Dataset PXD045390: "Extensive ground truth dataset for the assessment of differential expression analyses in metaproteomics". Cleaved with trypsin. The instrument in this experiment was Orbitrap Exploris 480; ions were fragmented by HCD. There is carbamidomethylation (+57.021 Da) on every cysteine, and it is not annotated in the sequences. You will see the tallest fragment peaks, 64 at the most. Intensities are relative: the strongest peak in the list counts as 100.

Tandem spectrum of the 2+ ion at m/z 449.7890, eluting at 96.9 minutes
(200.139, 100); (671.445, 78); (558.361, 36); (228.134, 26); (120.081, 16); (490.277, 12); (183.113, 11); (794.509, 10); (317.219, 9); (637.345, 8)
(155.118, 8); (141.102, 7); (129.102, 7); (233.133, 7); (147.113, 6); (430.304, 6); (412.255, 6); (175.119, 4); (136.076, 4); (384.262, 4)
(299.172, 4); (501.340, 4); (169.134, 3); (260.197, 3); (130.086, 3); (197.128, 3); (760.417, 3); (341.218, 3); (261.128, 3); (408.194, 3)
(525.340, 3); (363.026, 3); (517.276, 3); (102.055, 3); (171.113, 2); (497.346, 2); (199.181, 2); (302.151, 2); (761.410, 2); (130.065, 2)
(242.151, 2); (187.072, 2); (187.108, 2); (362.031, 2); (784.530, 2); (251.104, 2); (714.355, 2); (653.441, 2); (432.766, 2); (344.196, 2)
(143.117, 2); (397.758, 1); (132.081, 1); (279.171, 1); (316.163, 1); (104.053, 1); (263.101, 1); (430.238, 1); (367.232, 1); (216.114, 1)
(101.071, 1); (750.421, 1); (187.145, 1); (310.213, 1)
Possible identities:
#1 NILGALGLK: 99%
Modifications: none | Elemental formula: C41H75N11O11 | Theoretical neutral mass: 897.5648 Da | Precursor mass error: -1.5 ppm | Explained intensity: 64% | Backbone bonds with an ion: 8 of 8 | Precursor neutral mass: 897.563 Da
Assignments:
y1-H2O 129.10
y1-NH3 130.09
LG-CO internal 143.12
y1 147.11
LG internal 171.11
a2 200.14
b2 228.13
LGA internal 242.15
y2 260.20
GALG internal 299.17
y3 317.22
b3 341.22
y4 430.30
y5 501.34
y6 558.36
y7 671.45
y8 784.53